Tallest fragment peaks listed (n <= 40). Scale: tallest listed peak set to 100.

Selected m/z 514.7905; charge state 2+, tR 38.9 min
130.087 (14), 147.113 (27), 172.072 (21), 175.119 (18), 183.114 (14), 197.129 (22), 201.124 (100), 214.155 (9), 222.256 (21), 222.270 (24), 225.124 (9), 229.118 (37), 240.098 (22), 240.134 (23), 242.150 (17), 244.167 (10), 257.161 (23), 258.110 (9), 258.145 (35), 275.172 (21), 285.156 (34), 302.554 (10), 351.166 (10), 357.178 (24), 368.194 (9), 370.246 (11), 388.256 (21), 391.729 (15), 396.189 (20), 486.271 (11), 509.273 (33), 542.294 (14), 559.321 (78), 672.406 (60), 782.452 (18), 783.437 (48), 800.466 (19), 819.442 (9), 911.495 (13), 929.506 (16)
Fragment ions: 147.113 y1 +K; 275.172 y2 +Q; 388.256 y3 +L; 559.321 y5 +GN; 672.406 y6 +L; 800.466 y7 +Q; 929.506 y8 +E; 229.118 b2 +VE; 357.178 b3 +Q; 130.087 y1-NH3; 257.161 y2-H2O; 258.145 y2-NH3; 370.246 y3-H2O; 542.294 y5-NH3; 783.437 y7-NH3; 911.495 y8-H2O; 509.273 b5-H2O; 201.124 a2; 172.072 int(GN); 214.155 int(QL-CO); 240.098 int(EQ-H2O); 242.150 int(QL); 258.110 int(EQ); 285.156 int(LGN)
Sequence: VEQLGNLQK
Confidence: 0.99
Mods: none
Elemental formula: C44H77N13O15
Backbone bonds with an ion: 7 of 8
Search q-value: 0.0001
Source protein: Protein TIC110, chloroplastic (KK1_005562, A0A151U0Y1)
Location: 784-792
Species: Cajanus cajan
Precursor neutral mass: 1027.566 Da
Order taken from the database: G5-N6

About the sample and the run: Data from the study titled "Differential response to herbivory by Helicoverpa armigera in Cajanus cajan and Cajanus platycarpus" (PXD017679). Sample species: Cajanus cajan. Conditions of this sample: material: leaf. The proteins underwent trypsin digestion. Measurements were performed with Q Exactive HF as the instrument.